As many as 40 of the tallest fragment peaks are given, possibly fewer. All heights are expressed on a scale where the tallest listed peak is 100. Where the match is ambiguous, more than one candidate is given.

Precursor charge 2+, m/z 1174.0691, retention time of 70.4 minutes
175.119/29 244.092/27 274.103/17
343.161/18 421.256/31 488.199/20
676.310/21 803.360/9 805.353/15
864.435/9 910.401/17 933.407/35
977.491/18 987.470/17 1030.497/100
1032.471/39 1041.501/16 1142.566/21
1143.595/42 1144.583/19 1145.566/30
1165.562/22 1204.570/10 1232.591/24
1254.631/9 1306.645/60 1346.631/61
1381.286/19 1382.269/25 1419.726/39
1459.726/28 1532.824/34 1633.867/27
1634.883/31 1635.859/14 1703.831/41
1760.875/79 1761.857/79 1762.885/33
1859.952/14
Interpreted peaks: y(1) 175.12, y(5) 676.31, y(6) 805.35, y(7) 933.41, y(8) 1032.47, y(9) 1145.57, y(10) 1232.59, y(11) 1346.63, y(12) 1459.73, y(14) 1703.83, y(15) 1760.88, y(16) 1859.95, b(3) 274.10, b(5) 488.20, p-17^2 1165.56
Top hit: GTDVDVGPFLNSLVQEGEWER, 0.99
PTMs: none | Chemical formula: C103H155N27O36 | Calculated monoisotopic mass: 2346.1128 Da | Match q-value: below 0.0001 | From protein: GATOR2 complex protein MIOS (MIOS, Q9NXC5) | Neutral mass: 2346.124 Da

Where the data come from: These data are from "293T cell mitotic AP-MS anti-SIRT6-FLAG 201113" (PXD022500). This sample is of Homo sapiens origin. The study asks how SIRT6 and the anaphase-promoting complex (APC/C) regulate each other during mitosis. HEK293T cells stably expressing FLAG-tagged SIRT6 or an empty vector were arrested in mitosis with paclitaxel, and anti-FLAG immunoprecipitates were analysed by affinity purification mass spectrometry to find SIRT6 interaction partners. The sample: strain: HEK293T; material: cells; treatment: paclitaxel (mitotic arrest); time: mitosis; medium: DMEM with 10% fetal bovine serum; extract: anti-FLAG immunoprecipitation, in-gel digest. The protein sample was treated with trypsin for digestion. Tandem mass spectra were obtained on Q Exactive HF by means of HCD fragmentation.